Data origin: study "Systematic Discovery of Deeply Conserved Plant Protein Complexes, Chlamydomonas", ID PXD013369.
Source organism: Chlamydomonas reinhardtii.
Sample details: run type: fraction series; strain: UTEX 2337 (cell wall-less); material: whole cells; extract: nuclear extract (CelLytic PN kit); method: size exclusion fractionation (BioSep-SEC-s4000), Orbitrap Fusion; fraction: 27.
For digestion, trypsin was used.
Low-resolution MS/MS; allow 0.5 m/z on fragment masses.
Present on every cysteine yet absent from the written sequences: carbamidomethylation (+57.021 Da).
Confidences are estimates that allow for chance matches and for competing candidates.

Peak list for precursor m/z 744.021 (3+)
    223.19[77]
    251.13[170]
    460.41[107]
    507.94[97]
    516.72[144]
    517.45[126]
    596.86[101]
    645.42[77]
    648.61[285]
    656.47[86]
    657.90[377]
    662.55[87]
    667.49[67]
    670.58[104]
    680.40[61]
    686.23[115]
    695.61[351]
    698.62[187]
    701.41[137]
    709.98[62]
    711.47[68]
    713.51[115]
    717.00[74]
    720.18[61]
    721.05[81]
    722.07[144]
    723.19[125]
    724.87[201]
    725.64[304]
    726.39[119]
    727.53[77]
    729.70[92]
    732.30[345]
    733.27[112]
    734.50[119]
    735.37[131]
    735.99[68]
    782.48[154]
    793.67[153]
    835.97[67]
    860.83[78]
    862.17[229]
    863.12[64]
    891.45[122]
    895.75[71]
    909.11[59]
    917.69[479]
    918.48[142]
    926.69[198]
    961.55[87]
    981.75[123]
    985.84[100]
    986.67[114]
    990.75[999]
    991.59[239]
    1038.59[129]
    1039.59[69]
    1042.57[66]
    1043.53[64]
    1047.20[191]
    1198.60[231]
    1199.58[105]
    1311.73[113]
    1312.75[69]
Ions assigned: 990.75 is y(15)++, 917.69 is b(14)++, 657.90 is b(15)+++, 695.61 is b(16)+++, 1198.60 is y(9), 862.17 is y(13)++, 724.87 is y(11)++, 926.69 is y(14)++, 1047.20 is y(16)++, 698.62 is y(16)+++ or b(11)++, 251.13 is b(2), 782.48 is b(6), 793.67 is y(12)++, 516.72 is b(8)++, 1038.59 is y(8), 981.75 is y(15)-H2O++, 891.45 is y(7), 1311.73 is y(10), 460.41 is b(7)++, 1199.58 is y(9) iso1, 670.58 is b(10)++, 596.86 is b(9)++, 985.84 is b(15)++, 507.94 is b(8)-H2O++, 656.47 is y(10)++ or y(5)-H2O, 223.19 is a(2), 645.42 is b(5), 1312.75 is y(10) iso1, 1039.59 is y(8) iso1, 835.97 is b(13)++, 1042.57 is b(16)++
Interpretation: HLKEHHHICFGCNYHLK (0.99)
Molecular formula: C99H144N32O24S2; Theoretical neutral mass: 2229.0473 Da; Cleavages seen: 14 of 16; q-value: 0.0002; Protein's organism: Chlamydomonas reinhardtii